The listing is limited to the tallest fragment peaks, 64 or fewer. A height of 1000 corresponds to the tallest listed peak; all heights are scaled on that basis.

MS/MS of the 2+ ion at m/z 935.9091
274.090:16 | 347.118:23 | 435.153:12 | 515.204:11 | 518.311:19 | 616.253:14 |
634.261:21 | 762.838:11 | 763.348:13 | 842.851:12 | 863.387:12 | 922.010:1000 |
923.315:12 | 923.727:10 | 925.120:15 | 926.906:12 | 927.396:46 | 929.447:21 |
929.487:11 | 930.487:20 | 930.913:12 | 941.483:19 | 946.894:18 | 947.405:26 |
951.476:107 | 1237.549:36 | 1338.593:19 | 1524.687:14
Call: WC[Carbamidomethyl]SVTPNYDDDKGWK
Match confidence: 0.90
Runners-up: none
Modifications: carbamidomethylation on C2
Intensity explained: 16%
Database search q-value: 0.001
Taxon: Equus caballus
Precursor neutral mass: 1869.804 Da
Order taken from the database: S3-V4, P6-Y8, K12-K15
Marked peaks:
347.118: b2
515.204: b4-H2O
518.311: y4
616.253: b5-H2O
634.261: b5
762.838: y13++
842.851: y14++
863.387: y7
926.906: precursor-H2O++
927.396: precursor-NH3++
1237.549: y10
1338.593: y11
1524.687: y13

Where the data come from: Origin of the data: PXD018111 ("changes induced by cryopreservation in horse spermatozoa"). The sample comes from Equus caballus. Recorded for this sample: material: spermatozoa; method: UHPLC-Q-TOF MS/MS, positive mode. The digest was prepared with trypsin. Fragmentation: CID.